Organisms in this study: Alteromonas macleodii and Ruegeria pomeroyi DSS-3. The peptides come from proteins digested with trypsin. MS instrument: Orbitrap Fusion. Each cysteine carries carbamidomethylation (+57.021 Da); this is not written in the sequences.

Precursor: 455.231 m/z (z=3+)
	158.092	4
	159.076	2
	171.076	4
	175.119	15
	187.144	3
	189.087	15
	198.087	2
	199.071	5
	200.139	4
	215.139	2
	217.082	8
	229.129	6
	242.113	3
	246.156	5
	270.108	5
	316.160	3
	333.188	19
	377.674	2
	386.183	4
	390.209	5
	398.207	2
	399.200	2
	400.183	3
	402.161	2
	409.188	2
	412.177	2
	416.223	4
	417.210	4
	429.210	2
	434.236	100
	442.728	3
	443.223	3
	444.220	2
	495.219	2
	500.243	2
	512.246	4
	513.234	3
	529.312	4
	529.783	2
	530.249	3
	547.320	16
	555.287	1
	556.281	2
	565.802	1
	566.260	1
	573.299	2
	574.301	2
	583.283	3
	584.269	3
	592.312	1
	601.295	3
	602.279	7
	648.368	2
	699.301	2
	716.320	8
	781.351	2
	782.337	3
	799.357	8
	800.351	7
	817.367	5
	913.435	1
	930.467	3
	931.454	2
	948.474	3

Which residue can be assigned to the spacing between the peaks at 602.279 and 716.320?
The distance between the peaks is 114.041, which fits the residue mass of asparagine (N), 114.043.

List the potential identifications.
DTAKGENTLTSAR
Posterior probability: 0.99
Other contenders: none

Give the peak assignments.
158.092: y1-NH3, 159.076: int. SA, 175.119: y1, 187.144: int. TL-CO, 189.087: a2, 199.071: b2-H2O, 200.139: int. AK, 215.139: int. TL, 217.082: b2, 229.129: y2-NH3, 246.156: y2, 270.108: b3-H2O, 316.160: y3-NH3, 333.188: y3, 398.207: b4-H2O, 400.183: b8-H2O++, 402.161: int. GENT, 409.188: b8++, 416.223: y4-H2O, 417.210: y4-NH3, 429.210: int. KGEN, 434.236: y4, 529.312: y5-H2O, 529.783: y10-H2O++, 547.320: y5, 574.301: y11++, 584.269: b6-H2O, 602.279: b6, 648.368: y6, 699.301: b7-NH3, 716.320: b7, 799.357: b8-H2O, 817.367: b8, 931.454: y9-NH3, 948.474: y9

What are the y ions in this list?
y1, y2, y3, y4, y5, y6, y9 and y11.

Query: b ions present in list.
b2, b6, b7 and b8.